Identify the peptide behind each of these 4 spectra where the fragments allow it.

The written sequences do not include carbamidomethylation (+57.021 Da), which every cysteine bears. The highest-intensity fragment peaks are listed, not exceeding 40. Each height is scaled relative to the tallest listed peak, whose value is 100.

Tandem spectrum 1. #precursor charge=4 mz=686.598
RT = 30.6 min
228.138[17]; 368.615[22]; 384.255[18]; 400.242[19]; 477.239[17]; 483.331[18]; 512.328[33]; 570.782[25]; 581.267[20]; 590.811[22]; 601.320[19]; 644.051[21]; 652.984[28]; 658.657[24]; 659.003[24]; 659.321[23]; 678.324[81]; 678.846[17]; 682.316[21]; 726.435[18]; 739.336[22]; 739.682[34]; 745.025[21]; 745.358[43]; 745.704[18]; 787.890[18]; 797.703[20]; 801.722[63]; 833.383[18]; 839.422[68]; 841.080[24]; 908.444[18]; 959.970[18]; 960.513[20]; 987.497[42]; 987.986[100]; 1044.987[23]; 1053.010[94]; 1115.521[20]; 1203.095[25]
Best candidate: NIIGLQMGTNKFASQQGMTAYGTRR (90%)
Formula: C116H191N37O36S2
Theoretical neutral mass: 2742.3694 Da
Order not shown by the fragments: N1-I2, G4-L5, G8-T9, N10-A13, S14-Q15, Q16-R25
Fragment annotation:
228.138[17] (b2); 368.615[22] (?); 384.255[18] (?); 400.242[19] (?); 477.239[17] (?); 483.331[18] (?); 512.328[33] (?); 570.782[25] (y10²⁺); 581.267[20] (?); 590.811[22] (?); 601.320[19] (?); 644.051[21] (?); 652.984[28] (?); 658.657[24] (y18³⁺); 659.003[24] (?); 659.321[23] (?); 678.324[81] (y12²⁺); 678.846[17] (?); 682.316[21] (?); 726.435[18] (?); 739.336[22] (?); 739.682[34] (?); 745.025[21] (y20³⁺); 745.358[43] (y20³⁺ isotope); 745.704[18] (?); 787.890[18] (?); 797.703[20] (?); 801.722[63] (y22³⁺); 833.383[18] (?); 839.422[68] (y23³⁺); 841.080[24] (?); 908.444[18] (y16²⁺); 959.970[18] (?); 960.513[20] (?); 987.497[42] (y18²⁺); 987.986[100] (?); 1044.987[23] (?); 1053.010[94] (y19²⁺); 1115.521[20] (?); 1203.095[25] (?)

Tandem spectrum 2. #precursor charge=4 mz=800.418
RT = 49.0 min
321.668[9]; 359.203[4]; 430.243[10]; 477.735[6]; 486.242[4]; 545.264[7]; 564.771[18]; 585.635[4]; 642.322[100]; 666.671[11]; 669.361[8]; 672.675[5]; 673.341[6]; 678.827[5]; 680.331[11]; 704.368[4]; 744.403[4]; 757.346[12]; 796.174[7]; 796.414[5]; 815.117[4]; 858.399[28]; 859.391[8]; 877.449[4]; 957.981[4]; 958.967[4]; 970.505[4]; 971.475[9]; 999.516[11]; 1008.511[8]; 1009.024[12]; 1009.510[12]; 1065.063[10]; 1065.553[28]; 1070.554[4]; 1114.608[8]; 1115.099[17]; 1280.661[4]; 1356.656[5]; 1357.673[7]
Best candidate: NRPTSITWDGLDPGKLYTLVLTDPDAPSR (90%)
Formula: C142H224N38O46
Theoretical neutral mass: 3197.6357 Da
Order not shown by the fragments: N1-I6, T7-G10, L11-D12, P13-Y17, P27-R29
Fragment annotation:
321.668[9] (y6²⁺); 359.203[4] (y3); 430.243[10] (y4); 477.735[6] (y9-NH3²⁺); 486.242[4] (y9²⁺); 545.264[7] (y5); 564.771[18] (b10²⁺); 585.635[4] (?); 642.322[100] (y6); 666.671[11] (?); 669.361[8] (b6); 672.675[5] (b18³⁺); 673.341[6] (?); 678.827[5] (b12²⁺); 680.331[11] (?); 704.368[4] (?); 744.403[4] (?); 757.346[12] (y7); 796.174[7] (precursor-NH3⁴⁺); 796.414[5] (?); 815.117[4] (?); 858.399[28] (y8); 859.391[8] (?); 877.449[4] (?); 957.981[4] (b17²⁺); 958.967[4] (?); 970.505[4] (y18-H2O²⁺); 971.475[9] (y9); 999.516[11] (b18-H2O²⁺); 1008.511[8] (b18²⁺); 1009.024[12] (?); 1009.510[12] (?); 1065.063[10] (b19²⁺); 1065.553[28] (?); 1070.554[4] (y10); 1114.608[8] (b20²⁺); 1115.099[17] (?); 1280.661[4] (?); 1356.656[5] (b12); 1357.673[7] (?)

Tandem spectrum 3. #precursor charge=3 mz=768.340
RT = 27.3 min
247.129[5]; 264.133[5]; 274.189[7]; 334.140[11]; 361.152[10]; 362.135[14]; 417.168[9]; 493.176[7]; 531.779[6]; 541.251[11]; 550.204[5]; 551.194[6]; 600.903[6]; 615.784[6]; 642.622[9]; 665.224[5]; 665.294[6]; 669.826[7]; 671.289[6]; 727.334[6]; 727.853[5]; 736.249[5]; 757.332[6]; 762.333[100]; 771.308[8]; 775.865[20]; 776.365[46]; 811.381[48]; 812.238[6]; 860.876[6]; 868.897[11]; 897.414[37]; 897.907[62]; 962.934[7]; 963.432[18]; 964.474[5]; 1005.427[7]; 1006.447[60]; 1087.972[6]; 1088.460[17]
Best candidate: QYSMGDAPDYDRSQWLNEK (99%)
Formula: C99H143N27O35S
Theoretical neutral mass: 2301.9961 Da
Order not shown by the fragments: Y10-K19
Fragment annotation:
247.129[5] (?); 264.133[5] (a2); 274.189[7] (?); 334.140[11] (?); 361.152[10] (b3-H2O); 362.135[14] (b3-NH3); 417.168[9] (?); 493.176[7] (b4-NH3); 531.779[6] (?); 541.251[11] (?); 550.204[5] (b5-NH3); 551.194[6] (?); 600.903[6] (?); 615.784[6] (?); 642.622[9] (?); 665.224[5] (b6-NH3); 665.294[6] (?); 669.826[7] (y10²⁺); 671.289[6] (?); 727.334[6] (y11²⁺); 727.853[5] (?); 736.249[5] (b7-NH3); 757.332[6] (?); 762.333[100] (precursor-H2O³⁺); 771.308[8] (?); 775.865[20] (y12²⁺); 776.365[46] (?); 811.381[48] (y13²⁺); 812.238[6] (?); 860.876[6] (?); 868.897[11] (y14²⁺); 897.414[37] (y15²⁺); 897.907[62] (?); 962.934[7] (y16²⁺); 963.432[18] (?); 964.474[5] (?); 1005.427[7] (b17-H2O²⁺); 1006.447[60] (y17²⁺); 1087.972[6] (y18²⁺); 1088.460[17] (?)

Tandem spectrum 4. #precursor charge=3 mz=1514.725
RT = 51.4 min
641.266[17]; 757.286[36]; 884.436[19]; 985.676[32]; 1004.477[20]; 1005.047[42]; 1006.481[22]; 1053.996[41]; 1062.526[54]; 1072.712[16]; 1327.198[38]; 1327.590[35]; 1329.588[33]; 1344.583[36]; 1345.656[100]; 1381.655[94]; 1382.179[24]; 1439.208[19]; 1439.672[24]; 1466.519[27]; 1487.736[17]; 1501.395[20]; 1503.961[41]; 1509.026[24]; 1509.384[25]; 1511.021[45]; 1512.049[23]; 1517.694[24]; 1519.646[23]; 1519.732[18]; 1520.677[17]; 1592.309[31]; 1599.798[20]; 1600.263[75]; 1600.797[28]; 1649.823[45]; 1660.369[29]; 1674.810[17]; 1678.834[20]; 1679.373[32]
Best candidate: EAMQQADDWLGVPQVIAPEEIVDPNVDEHSVM[+15.9949]TYLSQFPK (60%)
Fragment annotation:
641.266[17] (b6-H2O); 757.286[36] (b7-NH3); 884.436[19] (?); 985.676[32] (?); 1004.477[20] (y17²⁺); 1005.047[42] (?); 1006.481[22] (?); 1053.996[41] (?); 1062.526[54] (?); 1072.712[16] (?); 1327.198[38] (?); 1327.590[35] (?); 1329.588[33] (?); 1344.583[36] (b12); 1345.656[100] (y23²⁺); 1381.655[94] (?); 1382.179[24] (?); 1439.208[19] (?); 1439.672[24] (?); 1466.519[27] (?); 1487.736[17] (?); 1501.395[20] (?); 1503.961[41] (?); 1509.026[24] (precursor-NH3³⁺); 1509.384[25] (?); 1511.021[45] (?); 1512.049[23] (?); 1517.694[24] (?); 1519.646[23] (?); 1519.732[18] (?); 1520.677[17] (?); 1592.309[31] (?); 1599.798[20] (y28²⁺); 1600.263[75] (?); 1600.797[28] (?); 1649.823[45] (?); 1660.369[29] (?); 1674.810[17] (?); 1678.834[20] (?); 1679.373[32] (?)

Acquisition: The sample under study is from Ovis aries. Proteomic profiling of biodegradable small-diameter tissue-engineered vascular grafts explanted from the sheep carotid artery after long-term implantation, to find molecular signatures of graft remodelling or failure. Grafts are compared with intact contralateral carotid arteries from the same animals. Peptides were produced with trypsin as the protease. Tandem mass spectra were obtained on timsTOF Pro.